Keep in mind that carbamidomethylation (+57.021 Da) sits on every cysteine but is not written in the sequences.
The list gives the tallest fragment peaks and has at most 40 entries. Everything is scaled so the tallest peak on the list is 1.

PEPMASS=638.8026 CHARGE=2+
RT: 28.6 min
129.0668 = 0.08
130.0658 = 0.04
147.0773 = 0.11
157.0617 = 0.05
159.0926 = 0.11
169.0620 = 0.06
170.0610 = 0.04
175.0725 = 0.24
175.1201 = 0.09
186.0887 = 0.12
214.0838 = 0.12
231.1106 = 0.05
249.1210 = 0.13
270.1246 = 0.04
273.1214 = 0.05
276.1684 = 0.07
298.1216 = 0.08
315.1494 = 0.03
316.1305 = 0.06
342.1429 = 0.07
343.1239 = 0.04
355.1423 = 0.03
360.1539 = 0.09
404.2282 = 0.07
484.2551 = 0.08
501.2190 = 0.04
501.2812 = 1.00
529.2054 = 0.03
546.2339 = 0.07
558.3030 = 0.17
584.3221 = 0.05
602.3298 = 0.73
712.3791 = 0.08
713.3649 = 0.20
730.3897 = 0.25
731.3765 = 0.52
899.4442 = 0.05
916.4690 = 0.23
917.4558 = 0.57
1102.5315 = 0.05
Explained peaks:
  175.1201 y1
  276.1684 y2
  404.2282 y4
  501.2812 y5
  602.3298 y6
  731.3765 y7
  917.4558 y8
  1102.5315 y10
  175.0725 b2
  360.1539 b4
  546.2339 b5
  484.2551 y5-NH3
  584.3221 y6-H2O
  713.3649 y7-H2O
  899.4442 y8-H2O
  157.0617 b2-H2O
  214.0838 b3-H2O
  342.1429 b4-H2O
  343.1239 b4-NH3
  529.2054 b5-NH3
  147.0773 a2
  129.0668 int(GA)
  186.0887 int(GQ)
  273.1214 int(SGQ)
  315.1494 int(QW)
  316.1305 int(WQ[+0.9840])
  159.0926 imm. W
Plausible peptides:
1) SSGQWQ[+0.9840]TPGATR (0.98)
Monoisotopic mass: 1275.5844 Da; Matched intensity: 79%; Bond coverage: 8 of 11; Protein match: Complement C2 (C2, P06681); Species: Homo sapiens; Order taken from the database: G3-Q4, G9-A10

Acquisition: The sample was prepared from Homo sapiens. Digestion was done with trypsin. Ions fragmented via HCD.